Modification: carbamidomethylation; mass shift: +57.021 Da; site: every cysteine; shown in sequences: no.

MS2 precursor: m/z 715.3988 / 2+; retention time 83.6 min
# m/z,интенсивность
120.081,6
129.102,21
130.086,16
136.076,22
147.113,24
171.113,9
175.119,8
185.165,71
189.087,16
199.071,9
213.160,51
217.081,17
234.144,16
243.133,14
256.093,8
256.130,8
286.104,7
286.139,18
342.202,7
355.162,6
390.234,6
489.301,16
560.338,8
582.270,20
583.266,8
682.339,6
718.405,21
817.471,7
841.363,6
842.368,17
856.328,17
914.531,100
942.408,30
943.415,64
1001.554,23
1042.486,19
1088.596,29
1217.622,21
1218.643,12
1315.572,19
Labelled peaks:
m/z 147.113: y1
m/z 390.234: y4
m/z 489.301: y5
m/z 560.338: y6
m/z 718.405: y8
m/z 817.471: y9
m/z 914.531: y10
m/z 1001.554: y11
m/z 1088.596: y12
m/z 1217.622: y13
m/z 213.160: b2
m/z 342.202: b3
m/z 129.102: y1-H2O
m/z 130.086: y1-NH3
m/z 185.165: a2
m/z 189.087: internal ES-CO
m/z 199.071: internal ES-H2O
m/z 217.081: internal ES
m/z 243.133: internal LE
Leading candidate: VLESSPVGTAVGSVK
How sure: confident, 99%
Competing matches: none in contention
PTMs: none
Calculated monoisotopic mass: 1428.7824 Da
Explained intensity: 59%
Bond coverage: 10 of 14
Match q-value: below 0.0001
Protein: Cadherin-10 (Cdh10, P70408)
Protein positions: 278-292
Species: Mus musculus
Precursor neutral mass: 1428.783 Da
Residues the ladder does not order: V1-L2, G8-T9, G12-V14
Probable second peptide in the scan: IGDTVTCVCQFK [z=2] - b2 171.113, b3 286.139, y4 582.270, y6 841.363, y7 942.408

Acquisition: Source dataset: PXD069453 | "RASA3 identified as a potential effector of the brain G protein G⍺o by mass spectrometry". The analysed material came from Mus musculus. Conditions of this sample: material: whole brain lysate immunoprecipitate; treatment: control IgG IP; extract: gel plug in-gel tryptic digest. The protein sample was treated with trypsin for digestion. Spectra from Q Exactive Plus.